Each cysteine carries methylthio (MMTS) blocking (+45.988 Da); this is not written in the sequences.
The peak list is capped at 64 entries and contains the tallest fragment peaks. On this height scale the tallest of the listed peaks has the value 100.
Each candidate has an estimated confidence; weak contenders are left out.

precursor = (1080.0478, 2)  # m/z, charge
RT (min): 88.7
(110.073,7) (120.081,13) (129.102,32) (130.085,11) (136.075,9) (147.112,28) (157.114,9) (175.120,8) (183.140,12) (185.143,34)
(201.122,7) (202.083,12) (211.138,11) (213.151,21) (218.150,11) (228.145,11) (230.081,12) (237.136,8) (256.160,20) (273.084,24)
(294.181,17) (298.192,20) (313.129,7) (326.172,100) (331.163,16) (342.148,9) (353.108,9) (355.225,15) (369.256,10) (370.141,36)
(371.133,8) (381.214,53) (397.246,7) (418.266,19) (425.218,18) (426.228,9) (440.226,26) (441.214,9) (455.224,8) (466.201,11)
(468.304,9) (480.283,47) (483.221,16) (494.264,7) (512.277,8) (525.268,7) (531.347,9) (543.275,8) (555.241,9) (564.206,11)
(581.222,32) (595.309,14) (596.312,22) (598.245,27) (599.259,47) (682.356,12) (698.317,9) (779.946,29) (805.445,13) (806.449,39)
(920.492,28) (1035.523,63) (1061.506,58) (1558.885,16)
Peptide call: VLNSEVNDENGTDQLLSLAK, probability 90%
Chemical formula: C90H151N25O36; Bond coverage: 5 of 19; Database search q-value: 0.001; Neutral mass: 2158.081 Da; Residues whose order the peaks leave open: V1-E5, V6-L15, S17-L18
Annotation:
(110.073,7)(unassigned) (120.081,13)(unassigned) (129.102,32)(y1-18) (130.085,11)(y1-17) (136.075,9)(unassigned) (147.112,28)(y1) (157.114,9)(unassigned) (175.120,8)(unassigned) (183.140,12)(unassigned) (185.143,34)(unassigned)
(201.122,7)(y2-17) (202.083,12)(unassigned) (211.138,11)(unassigned) (213.151,21)(unassigned) (218.150,11)(y2) (228.145,11)(unassigned) (230.081,12)(unassigned) (237.136,8)(unassigned) (256.160,20)(unassigned) (273.084,24)(unassigned)
(294.181,17)(unassigned) (298.192,20)(unassigned) (313.129,7)(unassigned) (326.172,100)(unassigned) (331.163,16)(unassigned) (342.148,9)(unassigned) (353.108,9)(unassigned) (355.225,15)(unassigned) (369.256,10)(unassigned) (370.141,36)(unassigned)
(371.133,8)(unassigned) (381.214,53)(unassigned) (397.246,7)(unassigned) (418.266,19)(y4) (425.218,18)(unassigned) (426.228,9)(unassigned) (440.226,26)(unassigned) (441.214,9)(unassigned) (455.224,8)(unassigned) (466.201,11)(unassigned)
(468.304,9)(unassigned) (480.283,47)(unassigned) (483.221,16)(unassigned) (494.264,7)(unassigned) (512.277,8)(unassigned) (525.268,7)(b5-18) (531.347,9)(y5) (543.275,8)(b5) (555.241,9)(unassigned) (564.206,11)(unassigned)
(581.222,32)(unassigned) (595.309,14)(unassigned) (596.312,22)(unassigned) (598.245,27)(unassigned) (599.259,47)(unassigned) (682.356,12)(unassigned) (698.317,9)(unassigned) (779.946,29)(unassigned) (805.445,13)(unassigned) (806.449,39)(unassigned)
(920.492,28)(unassigned) (1035.523,63)(unassigned) (1061.506,58)(unassigned) (1558.885,16)(unassigned)

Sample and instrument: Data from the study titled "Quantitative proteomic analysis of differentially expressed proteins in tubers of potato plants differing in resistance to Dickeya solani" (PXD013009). The sample material stems from Solanum tuberosum. Peptides were generated by digestion with trypsin. Run on Q Exactive.